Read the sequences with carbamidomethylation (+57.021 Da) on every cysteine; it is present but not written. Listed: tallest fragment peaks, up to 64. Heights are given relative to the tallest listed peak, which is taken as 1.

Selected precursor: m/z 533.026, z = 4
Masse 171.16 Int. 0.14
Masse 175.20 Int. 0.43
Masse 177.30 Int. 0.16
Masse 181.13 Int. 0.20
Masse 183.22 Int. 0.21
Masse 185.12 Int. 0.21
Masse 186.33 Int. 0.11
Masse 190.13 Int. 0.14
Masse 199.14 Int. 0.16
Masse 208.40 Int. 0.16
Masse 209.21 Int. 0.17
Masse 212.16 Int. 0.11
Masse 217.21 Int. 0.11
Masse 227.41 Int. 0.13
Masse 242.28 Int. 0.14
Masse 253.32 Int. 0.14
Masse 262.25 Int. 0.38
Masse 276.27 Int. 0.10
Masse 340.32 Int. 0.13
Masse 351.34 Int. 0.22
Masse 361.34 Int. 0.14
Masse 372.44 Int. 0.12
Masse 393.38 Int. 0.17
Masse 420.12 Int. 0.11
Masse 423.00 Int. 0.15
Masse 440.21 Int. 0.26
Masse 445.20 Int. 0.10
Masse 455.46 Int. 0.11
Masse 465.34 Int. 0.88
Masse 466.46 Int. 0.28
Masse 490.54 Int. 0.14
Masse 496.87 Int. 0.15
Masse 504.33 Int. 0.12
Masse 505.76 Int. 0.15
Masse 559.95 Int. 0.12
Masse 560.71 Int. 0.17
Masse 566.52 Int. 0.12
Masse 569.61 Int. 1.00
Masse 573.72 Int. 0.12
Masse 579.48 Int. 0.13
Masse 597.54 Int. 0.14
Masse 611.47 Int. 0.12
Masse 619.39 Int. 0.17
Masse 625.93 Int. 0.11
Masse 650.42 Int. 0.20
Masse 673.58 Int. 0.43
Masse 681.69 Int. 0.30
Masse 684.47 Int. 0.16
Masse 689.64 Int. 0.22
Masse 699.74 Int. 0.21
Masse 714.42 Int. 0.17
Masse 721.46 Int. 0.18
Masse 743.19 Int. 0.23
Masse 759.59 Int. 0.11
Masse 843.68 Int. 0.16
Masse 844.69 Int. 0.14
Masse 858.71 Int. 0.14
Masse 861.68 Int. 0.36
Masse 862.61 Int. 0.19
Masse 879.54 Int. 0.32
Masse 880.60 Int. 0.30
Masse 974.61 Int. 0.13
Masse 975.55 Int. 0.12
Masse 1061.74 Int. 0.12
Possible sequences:
#1 HAAANPGKYNILGTNTIMDK	99%
Modified residues: none; Molecular formula: C92H149N27O29S; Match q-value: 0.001; Organism: Gallus gallus; Neutral mass: 2128.075 Da; Residues whose order the peaks leave open: H1-A2, P6-G7, K8-I11, G13-T14, N15-I17, D19-K20
Assignments:
Masse 171.16 Int. 0.14 <unknown>
Masse 175.20 Int. 0.43 <unknown>
Masse 177.30 Int. 0.16 <unknown>
Masse 181.13 Int. 0.20 <a2>
Masse 183.22 Int. 0.21 <unknown>
Masse 185.12 Int. 0.21 <unknown>
Masse 186.33 Int. 0.11 <unknown>
Masse 190.13 Int. 0.14 <unknown>
Masse 199.14 Int. 0.16 <unknown>
Masse 208.40 Int. 0.16 <unknown>
Masse 209.21 Int. 0.17 <b2>
Masse 212.16 Int. 0.11 <unknown>
Masse 217.21 Int. 0.11 <unknown>
Masse 227.41 Int. 0.13 <unknown>
Masse 242.28 Int. 0.14 <unknown>
Masse 253.32 Int. 0.14 <unknown>
Masse 262.25 Int. 0.38 <y2>
Masse 276.27 Int. 0.10 <unknown>
Masse 340.32 Int. 0.13 <unknown>
Masse 351.34 Int. 0.22 <b4>
Masse 361.34 Int. 0.14 <y6^2+>
Masse 372.44 Int. 0.12 <unknown>
Masse 393.38 Int. 0.17 <y3>
Masse 420.12 Int. 0.11 <unknown>
Masse 423.00 Int. 0.15 <unknown>
Masse 440.21 Int. 0.26 <unknown>
Masse 445.20 Int. 0.10 <unknown>
Masse 455.46 Int. 0.11 <unknown>
Masse 465.34 Int. 0.88 <b5>
Masse 466.46 Int. 0.28 <b5 iso1>
Masse 490.54 Int. 0.14 <unknown>
Masse 496.87 Int. 0.15 <y9^2+>
Masse 504.33 Int. 0.12 <unknown>
Masse 505.76 Int. 0.15 <unknown>
Masse 559.95 Int. 0.12 <unknown>
Masse 560.71 Int. 0.17 <unknown>
Masse 566.52 Int. 0.12 <unknown>
Masse 569.61 Int. 1.00 <b11^2+>
Masse 573.72 Int. 0.12 <unknown>
Masse 579.48 Int. 0.13 <unknown>
Masse 597.54 Int. 0.14 <unknown>
Masse 611.47 Int. 0.12 <unknown>
Masse 619.39 Int. 0.17 <b7>
Masse 625.93 Int. 0.11 <b12^2+>
Masse 650.42 Int. 0.20 <unknown>
Masse 673.58 Int. 0.43 <unknown>
Masse 681.69 Int. 0.30 <unknown>
Masse 684.47 Int. 0.16 <unknown>
Masse 689.64 Int. 0.22 <unknown>
Masse 699.74 Int. 0.21 <unknown>
Masse 714.42 Int. 0.17 <unknown>
Masse 721.46 Int. 0.18 <y6>
Masse 743.19 Int. 0.23 <unknown>
Masse 759.59 Int. 0.11 <unknown>
Masse 843.68 Int. 0.16 <unknown>
Masse 844.69 Int. 0.14 <unknown>
Masse 858.71 Int. 0.14 <unknown>
Masse 861.68 Int. 0.36 <unknown>
Masse 862.61 Int. 0.19 <unknown>
Masse 879.54 Int. 0.32 <y8>
Masse 880.60 Int. 0.30 <unknown>
Masse 974.61 Int. 0.13 <y9-H2O>
Masse 975.55 Int. 0.12 <unknown>
Masse 1061.74 Int. 0.12 <unknown>

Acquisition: Sample origin: Gallus gallus. SILAC labelling (Arg10, Lys8), chromosome scaffold isolation; LC-MS/MS on LTQ Orbitrap Velos with CID and ion trap MS2. The enzyme used for digestion was trypsin. Instrument | LTQ Orbitrap Velos. Fragment masses are of low resolution, good to about 0.5 m/z.